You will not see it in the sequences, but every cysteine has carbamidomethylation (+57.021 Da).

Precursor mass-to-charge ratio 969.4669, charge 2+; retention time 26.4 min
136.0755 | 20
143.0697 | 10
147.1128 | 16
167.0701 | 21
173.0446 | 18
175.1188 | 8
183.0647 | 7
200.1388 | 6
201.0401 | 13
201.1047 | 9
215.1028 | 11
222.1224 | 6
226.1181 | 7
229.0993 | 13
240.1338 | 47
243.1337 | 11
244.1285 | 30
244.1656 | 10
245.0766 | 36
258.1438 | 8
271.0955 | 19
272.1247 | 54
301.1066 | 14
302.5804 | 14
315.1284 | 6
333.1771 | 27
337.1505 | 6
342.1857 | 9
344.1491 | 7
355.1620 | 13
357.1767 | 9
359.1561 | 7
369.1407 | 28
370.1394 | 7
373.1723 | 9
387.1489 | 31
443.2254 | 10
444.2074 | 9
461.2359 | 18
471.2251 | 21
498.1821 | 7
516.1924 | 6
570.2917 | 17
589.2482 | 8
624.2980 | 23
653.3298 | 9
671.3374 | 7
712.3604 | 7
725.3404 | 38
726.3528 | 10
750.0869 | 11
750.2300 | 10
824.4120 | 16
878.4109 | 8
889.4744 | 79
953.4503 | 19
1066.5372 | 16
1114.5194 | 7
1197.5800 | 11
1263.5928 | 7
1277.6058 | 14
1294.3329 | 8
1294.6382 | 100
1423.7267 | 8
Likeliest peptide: (fo)-SGVDEKPMIEVTYQGEK [65%]; or S(fo)GVDEKPMIEVTYQGEK [15%]
Precursor neutral mass: 1936.919 Da
Matched peaks, taking the likeliest candidate:
136.0755 imm(Y)
147.1128 y1
201.1047 int PM-CO
215.1028 int VD
229.0993 int PM
243.1337 int IE
244.1285 a3
245.0766 int DE
258.1438 y2-H2O
272.1247 b3
315.1284 int QGE
333.1771 y3
342.1857 int PMI
355.1620 int DEK-H2O
359.1561 a4
369.1407 b4-H2O
373.1723 int DEK
387.1489 b4
443.2254 y4-H2O
444.2074 y4-NH3
461.2359 y4
471.2251 int PMIE
498.1821 b5-H2O
516.1924 b5
570.2917 int PMIEV
624.2980 y5
671.3374 int PMIEVT
725.3404 y6
824.4120 y7
953.4503 y8
1066.5372 y9
1114.5194 b10
1197.5800 y10
1277.6058 y11-NH3
1294.6382 y11

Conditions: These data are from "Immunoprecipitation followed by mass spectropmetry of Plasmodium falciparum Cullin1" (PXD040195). The biological material was derived from Plasmodium falciparum 3D7. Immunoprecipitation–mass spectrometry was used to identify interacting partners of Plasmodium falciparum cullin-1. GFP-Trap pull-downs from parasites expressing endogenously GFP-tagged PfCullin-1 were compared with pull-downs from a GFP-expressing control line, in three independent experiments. The sample: material: parasite lysate (asexual erythrocytic stages); genotype: GFP-expressing control; treatment: GFP-Trap immunoprecipitation; time: asynchronous culture; medium: RPMI 1640-albumax with human erythrocytes; extract: GFP-Trap eluate, in-gel tryptic digest. The proteins were cleaved with trypsin. Run on Q Exactive HF, fragmented with HCD.